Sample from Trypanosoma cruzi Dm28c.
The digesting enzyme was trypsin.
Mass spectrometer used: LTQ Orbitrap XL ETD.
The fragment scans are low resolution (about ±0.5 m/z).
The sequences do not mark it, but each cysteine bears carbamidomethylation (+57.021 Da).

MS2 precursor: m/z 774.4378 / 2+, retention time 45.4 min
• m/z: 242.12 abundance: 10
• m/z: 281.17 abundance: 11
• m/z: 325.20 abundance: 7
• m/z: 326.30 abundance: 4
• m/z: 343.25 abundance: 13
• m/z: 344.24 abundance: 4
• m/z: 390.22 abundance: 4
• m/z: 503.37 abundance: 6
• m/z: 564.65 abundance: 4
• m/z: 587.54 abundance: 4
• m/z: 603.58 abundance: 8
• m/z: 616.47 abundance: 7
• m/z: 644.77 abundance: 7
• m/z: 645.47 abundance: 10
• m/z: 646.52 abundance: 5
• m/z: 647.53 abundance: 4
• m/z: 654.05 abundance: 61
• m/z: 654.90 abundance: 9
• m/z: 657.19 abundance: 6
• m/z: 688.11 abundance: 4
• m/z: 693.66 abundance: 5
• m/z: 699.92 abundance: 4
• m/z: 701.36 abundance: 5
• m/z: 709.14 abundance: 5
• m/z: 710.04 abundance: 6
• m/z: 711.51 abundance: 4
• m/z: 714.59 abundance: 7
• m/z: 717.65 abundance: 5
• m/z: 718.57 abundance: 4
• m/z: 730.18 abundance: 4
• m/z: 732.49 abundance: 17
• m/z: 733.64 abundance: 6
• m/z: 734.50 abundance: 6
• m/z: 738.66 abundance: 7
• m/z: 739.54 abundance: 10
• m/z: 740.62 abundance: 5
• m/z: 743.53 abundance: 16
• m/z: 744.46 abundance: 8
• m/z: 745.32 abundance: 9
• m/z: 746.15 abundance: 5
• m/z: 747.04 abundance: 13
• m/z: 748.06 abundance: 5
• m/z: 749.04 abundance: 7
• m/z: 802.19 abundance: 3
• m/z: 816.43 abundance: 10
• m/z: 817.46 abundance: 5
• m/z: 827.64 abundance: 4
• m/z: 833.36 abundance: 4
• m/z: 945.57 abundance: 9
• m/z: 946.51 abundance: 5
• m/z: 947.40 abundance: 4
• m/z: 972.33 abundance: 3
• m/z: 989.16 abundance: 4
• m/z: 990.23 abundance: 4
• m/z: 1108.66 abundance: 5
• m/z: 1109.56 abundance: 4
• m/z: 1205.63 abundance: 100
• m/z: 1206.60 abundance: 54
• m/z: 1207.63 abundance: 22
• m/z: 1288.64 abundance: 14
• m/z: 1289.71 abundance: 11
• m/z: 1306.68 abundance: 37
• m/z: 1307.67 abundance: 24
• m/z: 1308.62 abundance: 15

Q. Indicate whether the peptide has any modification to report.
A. No modifications to list.

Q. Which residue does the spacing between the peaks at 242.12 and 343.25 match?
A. The gap is 101.13, which matches threonine (T), residue mass 101.05.

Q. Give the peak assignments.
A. b_2 at 242.12, b_3-H2O at 325.20, b_3 at 343.25, y_4 at 390.22, y_5 at 503.37, y_6 at 616.47, y_12++ at 654.05, b_6 at 732.49, b_6 13C at 733.64, y_7 at 745.32, y_7 13C at 746.15, y_8 at 816.43, y_8 13C at 817.46, y_9 at 945.57, y_9 13C at 946.51, y_10 at 1108.66, y_10 13C at 1109.56, y_11 at 1205.63, y_11 13C at 1206.60, y_12-H2O at 1288.64, y_12-H2O 13C at 1289.71, y_12 at 1306.68, y_12 13C at 1307.67

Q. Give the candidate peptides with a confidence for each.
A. LKTPYEAELIATAK, secure, 99%

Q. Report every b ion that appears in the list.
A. b2, b3 and b6.